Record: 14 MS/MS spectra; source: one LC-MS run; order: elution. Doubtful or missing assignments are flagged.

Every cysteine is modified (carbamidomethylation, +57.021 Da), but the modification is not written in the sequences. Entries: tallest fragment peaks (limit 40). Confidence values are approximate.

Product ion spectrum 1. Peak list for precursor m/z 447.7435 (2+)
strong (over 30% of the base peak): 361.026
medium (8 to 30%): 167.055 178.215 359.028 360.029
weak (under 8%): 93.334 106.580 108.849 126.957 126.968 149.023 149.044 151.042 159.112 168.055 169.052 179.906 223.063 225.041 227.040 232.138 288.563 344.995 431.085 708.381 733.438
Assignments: y2 +GR (232.138) | y7 (708.381) | a2 (159.112)
Ranking:
1) VSKGGSFGR (prob. 90%)
Intensity explained: 6%; Cleavages seen: 2 of 8; Protein's organism: Homo sapiens; Observed mass: 893.472 Da

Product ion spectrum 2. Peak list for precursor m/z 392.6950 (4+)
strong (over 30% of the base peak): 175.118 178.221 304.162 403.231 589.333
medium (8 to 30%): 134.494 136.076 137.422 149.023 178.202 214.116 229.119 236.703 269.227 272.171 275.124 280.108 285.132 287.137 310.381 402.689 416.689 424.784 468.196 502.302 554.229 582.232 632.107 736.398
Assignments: y1 +R (175.118) | y2 +E (304.162) | y3 +V (403.231) | y4 +V (502.302) | y5 +S (589.333) | y6 +F (736.398) | b6^2 (416.689) | y2-NH3 (287.137)
Ranking:
1) ICFHHHFSVVER (prob. 99%)
Intensity explained: 38%; Cleavages seen: 6 of 11; Protein's organism: Homo sapiens; Observed mass: 1566.751 Da

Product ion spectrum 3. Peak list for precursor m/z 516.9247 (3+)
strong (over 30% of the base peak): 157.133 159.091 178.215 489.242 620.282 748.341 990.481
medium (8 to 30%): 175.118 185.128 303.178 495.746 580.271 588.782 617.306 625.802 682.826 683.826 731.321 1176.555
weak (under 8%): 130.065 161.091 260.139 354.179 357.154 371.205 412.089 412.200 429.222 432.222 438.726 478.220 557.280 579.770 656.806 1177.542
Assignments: y1 +R (175.118) | y2 +Q (303.178) | y3 +E (432.222) | y4 +G (489.242) | y5 +M (620.282) | y6 +Q (748.341) | y7 +K[GG] (990.481) | y7^2 (495.746) | y8 +W (1176.555) | y8^2 (588.782) | y10^2 +ST (682.826) | b2 +AL (185.128) | y6-NH3 (731.321) | y8-NH3^2 (580.271) | a2 (157.133) | internal K[GG]Q (371.205) | internal WK[GG] (429.222) | internal WK[GG]Q (557.280) | internal STWK[GG] (617.306) | imm. W (159.091)
Ranking:
1) ALSTWK[GG]QMGEQR (prob. 99%)
Intensity explained: 81%; Cleavages seen: 9 of 11; Protein's organism: Homo sapiens; Observed mass: 1547.752 Da

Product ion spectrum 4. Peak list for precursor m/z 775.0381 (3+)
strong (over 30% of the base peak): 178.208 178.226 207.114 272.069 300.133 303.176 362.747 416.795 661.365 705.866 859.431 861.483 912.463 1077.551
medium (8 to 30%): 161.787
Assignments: y2 +QR (303.176) | y11^2 (705.866) | y15^2 (912.463) | b2 +[Gln->pyro-Glu]-QC (272.069)
Ranking:
1) [Gln->pyro-Glu]-QCVENADLPEGEK[GG]KPIDQR (prob. 30%)
2) [Gln->pyro-Glu]-QCVENADLPEGEKK[GG]PIDQR (prob. 30%)
3) another sequence or form (prob. 40%)
Observed mass: 2322.092 Da

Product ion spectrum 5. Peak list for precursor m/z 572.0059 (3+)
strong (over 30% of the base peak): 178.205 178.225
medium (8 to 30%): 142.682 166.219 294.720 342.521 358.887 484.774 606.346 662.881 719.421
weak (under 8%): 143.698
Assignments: y9^2 (606.346) | y10^2 +L (662.881) | y11^2 +I (719.421)
Ranking:
1) YLILKDPNK[GG]QVIR (prob. 50%)
2) YLILK[GG]DPNKQVIR (prob. 40%)
Protein's organism: Homo sapiens; Observed mass: 1712.996 Da

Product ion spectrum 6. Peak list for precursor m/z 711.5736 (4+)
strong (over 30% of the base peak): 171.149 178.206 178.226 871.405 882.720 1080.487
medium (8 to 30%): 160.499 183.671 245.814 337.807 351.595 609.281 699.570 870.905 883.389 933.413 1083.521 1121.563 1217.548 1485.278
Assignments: y8 (933.413) | y9 +F (1080.487) | y10 +H (1217.548) | y10^2 (609.281) | y15^2 (870.905) | a2 (171.149) | y15^2 isotope (871.405)
Ranking:
1) VVCDENGSK[GG]GYGFVHFETQEAAER (prob. 60%)
2) another sequence or form (prob. 40%)
Observed mass: 2842.265 Da

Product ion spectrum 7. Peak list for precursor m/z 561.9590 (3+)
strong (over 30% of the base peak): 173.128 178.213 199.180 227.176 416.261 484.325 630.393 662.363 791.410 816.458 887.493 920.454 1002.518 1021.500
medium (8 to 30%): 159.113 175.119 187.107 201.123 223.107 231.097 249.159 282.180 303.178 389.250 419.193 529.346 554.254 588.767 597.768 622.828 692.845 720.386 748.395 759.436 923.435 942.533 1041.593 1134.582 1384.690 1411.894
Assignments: y2 +K[GG]K (389.250) | y4 +CL (662.363) | y5 +E (791.410) | y6 +E (920.454) | y7 +T (1021.500) | y8 +I (1134.582) | y10 +SY (1384.690) | y10^2 (692.845) | b2 +LS (201.123) | y3-H2O (484.325) | b3-H2O (282.180) | a2 (173.128)
Ranking:
1) LSVSYITEECLK[GG]K (prob. 90%)
2) LSVSYITEECLKK[GG] (prob. 10%)
Intensity explained: 38%; Cleavages seen: 8 of 12; Protein's organism: Homo sapiens; Observed mass: 1682.855 Da

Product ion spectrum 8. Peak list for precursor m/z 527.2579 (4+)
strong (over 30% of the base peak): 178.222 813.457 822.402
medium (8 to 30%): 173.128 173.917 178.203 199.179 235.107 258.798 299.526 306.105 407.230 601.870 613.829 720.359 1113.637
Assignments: y6 (813.457) | y6^2 (407.230) | y11^2 (720.359) | y13^2 +GF (822.402) | a2 (173.128)
Ranking:
1) LSDFGFSCHLEPGEK[GG]LR (prob. 60%)
2) another sequence or form (prob. 40%)
Observed mass: 2105.002 Da

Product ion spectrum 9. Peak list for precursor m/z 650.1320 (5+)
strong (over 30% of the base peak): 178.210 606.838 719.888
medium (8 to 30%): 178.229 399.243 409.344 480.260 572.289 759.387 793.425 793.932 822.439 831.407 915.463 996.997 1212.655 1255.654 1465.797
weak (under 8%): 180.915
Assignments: y9 (1212.655) | y9^2 (606.838) | y11^2 +PE (719.888) | y11^3 (480.260) | y12^2 +F (793.425) | y13^3 +E (572.289) | b11 (1255.654) | b14^2 +YNE (831.407) | y12^2 isotope (793.932)
Ranking:
1) NALKQETEVELYNEFPEPIK[GG]LDKNDR (prob. 35%)
2) NALKQETEVELYNEFPEPIKLDK[GG]NDR (prob. 25%)
3) another sequence or form (prob. 40%)
Observed mass: 3245.624 Da

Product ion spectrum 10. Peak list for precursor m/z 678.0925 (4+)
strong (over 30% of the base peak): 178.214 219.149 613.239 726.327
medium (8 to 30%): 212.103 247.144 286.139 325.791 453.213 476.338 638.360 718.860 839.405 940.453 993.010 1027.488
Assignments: y3 +YDR (453.213) | y4 +C (613.239) | y5 +L (726.327) | y6 +L (839.405) | y7 +T (940.453) | y8 +S (1027.488) | b2 +FV (247.144) | a2 (219.149) | internal PN (212.103)
Ranking:
1) FVELVHQQK[GG]TPNFSTLLCYDR (prob. 90%)
Intensity explained: 56%; Cleavages seen: 7 of 20; Protein's organism: Homo sapiens; Observed mass: 2708.341 Da

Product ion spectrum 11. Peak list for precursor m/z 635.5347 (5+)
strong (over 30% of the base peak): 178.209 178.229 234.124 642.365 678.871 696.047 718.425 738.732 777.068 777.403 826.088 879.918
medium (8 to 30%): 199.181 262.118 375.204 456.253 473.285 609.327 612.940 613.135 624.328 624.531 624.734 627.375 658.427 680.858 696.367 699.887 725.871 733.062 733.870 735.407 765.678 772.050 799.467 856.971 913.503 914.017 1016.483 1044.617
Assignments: y12^2 (678.871) | y13^2 +L (735.407) | y14^2 +K (799.467) | y15^2 +D (856.971) | y16^2 +L (913.503) | y17^3 +V (642.365) | y19^3 +EC (738.732) | y20^3 +D (777.068) | y21^3 +F (826.088) | b4 (456.253) | y20^3 isotope (777.403)
Ranking:
1) KQQAK[GG]FDECVLDKLGWVRPDLGELSK (prob. 55%)
2) K[GG]QQAKFDECVLDKLGWVRPDLGELSK (prob. 35%)
Protein's organism: Homo sapiens; Observed mass: 3172.637 Da

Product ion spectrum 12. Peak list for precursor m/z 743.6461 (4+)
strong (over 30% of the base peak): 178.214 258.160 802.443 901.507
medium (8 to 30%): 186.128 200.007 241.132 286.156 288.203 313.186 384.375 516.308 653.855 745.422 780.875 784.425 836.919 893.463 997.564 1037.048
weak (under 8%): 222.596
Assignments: y2 +LR (288.203) | y4 +ID (516.308) | y6 +TQ (745.422) | y7 +G (802.443) | y8 +V (901.507) | b2 +WV (286.156) | y7-H2O (784.425) | y9-NH3 (997.564) | a2 (258.160)
Ranking:
1) WVPEITHHCPK[GG]TPFLLVGTQIDLR (prob. 90%)
Intensity explained: 47%; Cleavages seen: 6 of 23; Protein's organism: Homo sapiens; Observed mass: 2970.555 Da

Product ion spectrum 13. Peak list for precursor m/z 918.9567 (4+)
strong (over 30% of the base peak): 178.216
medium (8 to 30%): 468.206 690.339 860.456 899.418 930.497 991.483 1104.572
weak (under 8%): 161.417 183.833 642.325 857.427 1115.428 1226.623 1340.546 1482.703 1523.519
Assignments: y7 (690.339) | y9 +GL (860.456) | y10 +M (991.483) | y11 +I (1104.572) | b4-NH3 (468.206) | b14-NH3 (1482.703) | b16-NH3^2 (899.418)
Ranking:
1) QLQDMQDVGKVDAAWEPSK[GG]NTLIMGLGTQGAEK (prob. 40%)
2) QLQDMQDVGK[GG]VDAAWEPSKNTLIMGLGTQGAEK (prob. 15%)
3) another sequence or form (prob. 45%)
Observed mass: 3671.798 Da

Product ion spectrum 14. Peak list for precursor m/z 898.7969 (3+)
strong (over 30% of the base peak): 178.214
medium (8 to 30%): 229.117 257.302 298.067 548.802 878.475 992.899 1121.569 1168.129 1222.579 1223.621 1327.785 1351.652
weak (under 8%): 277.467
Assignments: y7 (878.475) | y9 +NE (1121.569) | y11 +ET (1351.652) | b2 +VE (229.117)
Ranking:
1) VENQYQLLK[GG]LETNEFQQLQSK (prob. 60%)
2) another sequence or form (prob. 40%)
Observed mass: 2693.369 Da

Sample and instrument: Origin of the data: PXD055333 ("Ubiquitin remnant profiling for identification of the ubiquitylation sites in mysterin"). Sampled organism(s): Homo sapiens. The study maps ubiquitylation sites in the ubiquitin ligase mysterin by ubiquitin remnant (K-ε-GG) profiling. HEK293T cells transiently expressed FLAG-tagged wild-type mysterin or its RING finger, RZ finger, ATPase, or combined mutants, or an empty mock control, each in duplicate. Experimental condition: strain: HEK293T; material: cells; genotype: mysterin RING finger and RZ finger mutant (H4014N/H4509A) overexpression; extract: K-ε-GG ubiquitin remnant peptide enrichment. The sample was digested using trypsin. Note that the data were acquired on Orbitrap Fusion Lumos with HCD fragmentation.